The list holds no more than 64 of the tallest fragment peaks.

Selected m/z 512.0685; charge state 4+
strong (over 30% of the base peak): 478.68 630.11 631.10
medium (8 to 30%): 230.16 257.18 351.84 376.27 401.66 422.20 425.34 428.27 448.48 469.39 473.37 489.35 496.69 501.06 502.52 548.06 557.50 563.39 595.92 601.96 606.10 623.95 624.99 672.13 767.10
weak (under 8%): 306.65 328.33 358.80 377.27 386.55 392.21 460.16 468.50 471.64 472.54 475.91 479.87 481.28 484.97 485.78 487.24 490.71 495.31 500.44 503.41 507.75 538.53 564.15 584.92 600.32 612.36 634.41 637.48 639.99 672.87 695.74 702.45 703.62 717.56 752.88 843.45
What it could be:
#1 [+229.1629]-K[+229.1629]DK[+229.1629]E[+14.0157]AC[+57.0215]VHK[+229.1629] [0.75]
#2 [+229.1629]-K[+229.1629]D[+14.0157]K[+229.1629]EAC[+57.0215]VHK[+229.1629] [0.15]
Protein match: Serotransferrin (TF, P02787)
Position in protein: 610-618
Protein's organism: Homo sapiens
Ion assignments (top candidate):
- y1, 376.27
- y2++, 257.18
- y3, 612.36
- y5, 843.45
- y5++, 422.20
- b2, 702.45
- b2++, 351.84
- b4++, 601.96
- b5++, 637.48
- b6++, 717.56
- b6+++, 478.68
- b7++, 767.10
- b8+++, 557.50
- y1 isotope, 377.27

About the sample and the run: Organism of origin: Homo sapiens. The protease here was trypsin. Acquisition details: instrument Orbitrap Fusion Lumos, fragmentation CID. Expect fragment mass errors of up to 0.5 m/z.